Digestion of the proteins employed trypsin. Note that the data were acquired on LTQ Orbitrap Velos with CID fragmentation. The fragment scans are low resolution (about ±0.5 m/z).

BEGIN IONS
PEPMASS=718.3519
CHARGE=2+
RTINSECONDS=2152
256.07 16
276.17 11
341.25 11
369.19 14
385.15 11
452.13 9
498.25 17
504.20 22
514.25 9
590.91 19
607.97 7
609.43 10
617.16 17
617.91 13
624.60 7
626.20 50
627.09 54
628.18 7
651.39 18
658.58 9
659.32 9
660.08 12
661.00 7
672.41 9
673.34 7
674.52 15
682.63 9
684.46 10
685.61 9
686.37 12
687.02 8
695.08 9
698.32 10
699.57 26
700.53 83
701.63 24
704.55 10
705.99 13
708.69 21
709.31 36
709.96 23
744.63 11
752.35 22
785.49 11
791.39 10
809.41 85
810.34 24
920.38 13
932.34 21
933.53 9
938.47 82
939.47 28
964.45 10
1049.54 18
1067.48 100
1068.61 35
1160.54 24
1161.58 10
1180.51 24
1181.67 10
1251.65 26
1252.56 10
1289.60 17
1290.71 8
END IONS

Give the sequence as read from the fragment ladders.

Neutral precursor mass: 1434.689 Da, from m/z 718.3519 at charge 2+.

Stepping through the y ions from the C-terminus, beginning from water plus a proton (19.018):
y2 276.17: +257.15 = a gap that may be A + W, or E + K/Q, or R + T (this step gives no order)
y4 504.20: +228.03 = a gap that may be D + L/I, or E + V, or M + P, or N + N (this step gives no order)
y5 651.39: +147.19 = a gap consistent with F, or M(+15.99)
y6 752.35: +100.96 = T
y7 809.41: +57.06 = G
y8 938.47: +129.06 = E
y9 1067.48: +129.01 = E
y10 1180.51: +113.03 = L/I
y11 1251.65: +71.14 = A
Delta (MH+ - last y): 184.05 = a gap that may be A + L/I, or P + S (this step gives no order)

With a proton (1.007) as the starting point, the b ladder from the N-terminus reads:
b? 256.07: +255.06 = a gap that may be R + V (this step gives no order)
b? 369.19: +113.12 = L/I
b? 498.25: +129.06 = E
b? 684.46: +186.21 = a gap that may be W, or A + D, or E + G, or S + V (this step gives no order)
b? 785.49: +101.03 = T
b? 932.34: +146.85 = a gap consistent with F, or M(+15.99)
b? 1160.54: +228.20 = a gap that may be D + L/I, or E + V, or M + P, or N + N (this step gives no order)
b? 1289.60: +129.06 = E
Gap from the last b ion to MH+ - H2O: 128.09 = K/Q

From these steps alone: [184.05]ALEEGT[146.85][228.20]E(K/Q). Each L may be isoleucine.

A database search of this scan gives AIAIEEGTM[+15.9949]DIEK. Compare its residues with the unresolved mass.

- AI: calculated 184.121, observed 184.05
- M[+15.9949]: calculated 147.035, observed 146.85
- DI: calculated 228.111, observed 228.20
Total: 1434.691 Da calculated, 1434.689 Da from the precursor.

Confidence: 0.99
Marked peaks:
- y9, 1067.48
- y7, 809.41
- y8, 938.47
- y11^2, 626.20
- precursor-H2O^2, 709.31
- y9 M+1, 1068.61
- y8 M+1, 939.47
- y11, 1251.65
- y10, 1180.51
- y7 M+1, 810.34
- b11, 1160.54
- y6, 752.35
- y4, 504.20
- b9, 932.34
- y10^2, 590.91
- y5, 651.39
- b5, 498.25
- b12, 1289.60
- b3, 256.07
- b4, 369.19
- y8-H2O, 920.38
- a4, 341.25
- b8, 785.49
- y2, 276.17
- y7-H2O, 791.39
- b11 M+1, 1161.58
- y11 M+1, 1252.56
- b7, 684.46
- y10 M+1, 1181.67
- b9 M+1, 933.53
- b12 M+1, 1290.71